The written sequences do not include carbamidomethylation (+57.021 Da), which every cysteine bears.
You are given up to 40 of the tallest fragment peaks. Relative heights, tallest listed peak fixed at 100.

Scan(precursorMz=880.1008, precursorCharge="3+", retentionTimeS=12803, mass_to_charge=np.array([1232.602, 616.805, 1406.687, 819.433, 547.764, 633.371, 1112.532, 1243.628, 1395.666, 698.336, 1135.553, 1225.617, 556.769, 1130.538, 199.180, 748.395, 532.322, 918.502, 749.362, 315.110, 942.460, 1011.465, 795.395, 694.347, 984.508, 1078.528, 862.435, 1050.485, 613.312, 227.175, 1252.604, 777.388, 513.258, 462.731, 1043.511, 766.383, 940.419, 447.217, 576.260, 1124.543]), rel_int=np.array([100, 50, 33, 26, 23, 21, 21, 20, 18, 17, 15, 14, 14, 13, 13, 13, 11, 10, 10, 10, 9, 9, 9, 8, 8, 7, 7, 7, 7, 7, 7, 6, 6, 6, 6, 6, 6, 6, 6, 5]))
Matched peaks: 532.32 (y4), 633.37 (y5), 748.40 (y6), 819.43 (y7), 918.50 (y8), 1078.53 (y9), 1135.55 (y10), 1232.60 (y11), 616.81 (y11++), 1395.67 (y12), 698.34 (y12++), 694.35 (b7), 795.40 (b8), 942.46 (b9), 1043.51 (b10), 1130.54 (b11), 1243.63 (b12), 1406.69 (b13), 777.39 (b8-H2O), 462.73 (b9-H2O++), 513.26 (b10-H2O++), 1112.53 (b11-H2O), 556.77 (b11-H2O++), 1225.62 (b12-H2O), 613.31 (b12-H2O++), 315.11 (PGC internal)
Proposed peptide: LHGESGITFTSLYPGCVADTPLFR (confident)
Modifications: only the fixed ones
Matched intensity: 80%
Cleavages seen: 14 of 23
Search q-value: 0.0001
Precursor neutral mass: 2637.281 Da

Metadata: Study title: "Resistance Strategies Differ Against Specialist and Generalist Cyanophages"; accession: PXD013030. The digest was prepared with trypsin. Recorded with HCD fragmentation (instrument: Q Exactive).